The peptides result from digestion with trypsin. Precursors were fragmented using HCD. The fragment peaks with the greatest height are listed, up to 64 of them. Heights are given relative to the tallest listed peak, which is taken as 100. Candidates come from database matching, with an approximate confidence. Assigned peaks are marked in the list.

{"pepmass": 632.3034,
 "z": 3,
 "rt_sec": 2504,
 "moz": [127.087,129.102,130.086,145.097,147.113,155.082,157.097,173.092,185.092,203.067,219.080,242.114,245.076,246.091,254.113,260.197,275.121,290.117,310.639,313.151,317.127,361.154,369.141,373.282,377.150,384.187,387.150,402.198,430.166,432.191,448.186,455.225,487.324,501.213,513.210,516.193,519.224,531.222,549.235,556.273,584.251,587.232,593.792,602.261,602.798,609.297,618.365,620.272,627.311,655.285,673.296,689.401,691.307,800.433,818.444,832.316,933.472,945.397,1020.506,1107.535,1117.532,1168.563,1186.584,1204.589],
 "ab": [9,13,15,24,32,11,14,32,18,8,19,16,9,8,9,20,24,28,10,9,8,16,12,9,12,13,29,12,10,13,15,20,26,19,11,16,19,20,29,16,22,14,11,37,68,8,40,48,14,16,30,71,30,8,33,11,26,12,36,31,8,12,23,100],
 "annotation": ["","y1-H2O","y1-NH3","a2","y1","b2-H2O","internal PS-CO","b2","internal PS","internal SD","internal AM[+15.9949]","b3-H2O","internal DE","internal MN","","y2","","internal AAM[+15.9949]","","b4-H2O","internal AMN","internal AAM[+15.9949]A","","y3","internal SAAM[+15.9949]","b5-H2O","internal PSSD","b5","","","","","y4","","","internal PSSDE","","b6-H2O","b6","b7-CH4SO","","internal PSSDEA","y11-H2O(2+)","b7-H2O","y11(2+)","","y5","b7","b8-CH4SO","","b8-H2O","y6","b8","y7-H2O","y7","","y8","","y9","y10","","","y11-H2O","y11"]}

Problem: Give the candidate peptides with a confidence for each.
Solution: ATSAAM[+15.9949]AAPSSDEAMNLIK
Conf.: 99%

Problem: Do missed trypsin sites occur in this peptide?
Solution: It has none.

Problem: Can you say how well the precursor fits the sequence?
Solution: A theoretical m/z of 632.3010 puts the error at +3.8 ppm.

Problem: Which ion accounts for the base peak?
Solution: The peak at m/z 1204.589 is y11: the last 11 residues (PSSDEAMNLIK), charge 1+.

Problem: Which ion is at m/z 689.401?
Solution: Ion y6 is the peak at m/z 689.401: the last 6 residues (AMNLIK), charge 1+.